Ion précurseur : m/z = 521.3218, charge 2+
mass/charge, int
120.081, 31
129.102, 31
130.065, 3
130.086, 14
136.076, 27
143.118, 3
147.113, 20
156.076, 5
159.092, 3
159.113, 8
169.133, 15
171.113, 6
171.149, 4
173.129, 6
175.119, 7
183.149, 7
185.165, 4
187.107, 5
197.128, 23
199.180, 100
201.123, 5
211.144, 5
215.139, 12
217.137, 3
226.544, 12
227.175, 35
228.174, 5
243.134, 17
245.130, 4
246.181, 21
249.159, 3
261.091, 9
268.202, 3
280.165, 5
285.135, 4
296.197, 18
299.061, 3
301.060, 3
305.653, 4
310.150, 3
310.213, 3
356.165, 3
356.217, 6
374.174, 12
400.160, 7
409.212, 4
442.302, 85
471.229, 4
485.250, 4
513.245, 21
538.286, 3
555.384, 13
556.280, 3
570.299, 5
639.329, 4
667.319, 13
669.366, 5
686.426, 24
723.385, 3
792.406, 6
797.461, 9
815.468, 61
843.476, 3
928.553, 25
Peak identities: 147.113: y1, 246.181: y2, 442.302: y4, 555.384: y5, 686.426: y6, 815.468: y7, 928.553: y8, 227.175: b2, 356.217: b3, 129.102: y1-H2O, 130.086: y1-NH3, 797.461: y7-H2O, 199.180: a2, 169.133: PV-CO internal, 183.149: LP-CO internal, 197.128: PV internal, 211.144: LP internal, 215.139: LE-CO internal, 217.137: ML-CO internal, 243.134: LE internal, 245.130: ML internal, 261.091: EM internal, 296.197: PVV internal, 310.213: LPV internal, 356.165: LEM-H2O internal, 374.174: LEM internal, 471.229: EMLP internal
Matches:
1. ILEMLPVVK: secure
Modifications: none; Monoisotopic mass: 1040.6304 Da; Mass error: -1.3 ppm; Backbone bonds with an ion: 7 of 8; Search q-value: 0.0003; Protein's organism: Fervidobacterium pennivorans; Measured neutral mass: 1040.629 Da; Residues whose order the peaks leave open: P6-V7

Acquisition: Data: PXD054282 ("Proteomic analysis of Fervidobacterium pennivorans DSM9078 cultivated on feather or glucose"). Sample origin: Fervidobacterium pennivorans DSM 9078. Sample details: strain: DSM 9078; genome: CP003260. The proteins were cleaved with trypsin. Instrument of acquisition: Orbitrap Exploris 480.